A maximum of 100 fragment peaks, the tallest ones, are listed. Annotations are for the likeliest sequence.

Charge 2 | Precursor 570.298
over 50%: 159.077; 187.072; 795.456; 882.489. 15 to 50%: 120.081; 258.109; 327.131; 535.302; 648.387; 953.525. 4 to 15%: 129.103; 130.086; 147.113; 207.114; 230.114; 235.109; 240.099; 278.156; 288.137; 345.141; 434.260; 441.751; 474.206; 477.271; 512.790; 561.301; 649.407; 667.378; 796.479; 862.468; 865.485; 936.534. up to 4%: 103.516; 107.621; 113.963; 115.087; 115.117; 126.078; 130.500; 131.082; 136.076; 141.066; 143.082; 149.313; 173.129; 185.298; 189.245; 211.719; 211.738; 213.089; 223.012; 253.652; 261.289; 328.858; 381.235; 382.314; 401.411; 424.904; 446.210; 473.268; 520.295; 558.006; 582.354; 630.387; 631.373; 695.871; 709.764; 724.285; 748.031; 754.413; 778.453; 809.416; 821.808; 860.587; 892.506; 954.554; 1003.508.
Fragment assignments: y1 +K = 147.113, y2 +M = 278.156, y3 +R = 434.260, y4 +T = 535.302, y5 +L = 648.387, y6 +F = 795.456, y7 +S = 882.489, y7 2+ = 441.751, y8 +A = 953.525, y8 2+ = 477.271, y9 2+ +A = 512.790, b2 +DA = 187.072, b3 +A = 258.109, b4 +S = 345.141, y1-H2O = 129.103, y1-NH3 = 130.086, b3-H2O = 240.099, b4-H2O = 327.131, a2 = 159.077, a3 = 230.114, AA-CO internal = 115.087, AA internal = 143.082, SF-CO internal = 207.114, SF internal = 235.109, immonium F = 120.081
Candidate peptides:
#1 DAASFLTRMK (confidence 0.99)
Modified residues: none | Molecular formula: C49H82N14O15S | Theoretical neutral mass: 1138.5805 Da | Share of listed intensity explained: 79% | Backbone bonds with an ion: 9 of 9 | Protein match: Prostacyclin synthase (PTGIS, Q16647) | Residues: 49-58 | Neutral mass: 1138.581 Da | Order not fixed by the main ion series: none

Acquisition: The sample derives from Homo sapiens. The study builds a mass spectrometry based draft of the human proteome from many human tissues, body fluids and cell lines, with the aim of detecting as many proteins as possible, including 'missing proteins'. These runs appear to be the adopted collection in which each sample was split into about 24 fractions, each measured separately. Protein digestion was performed with trypsin. Fragmentation by HCD.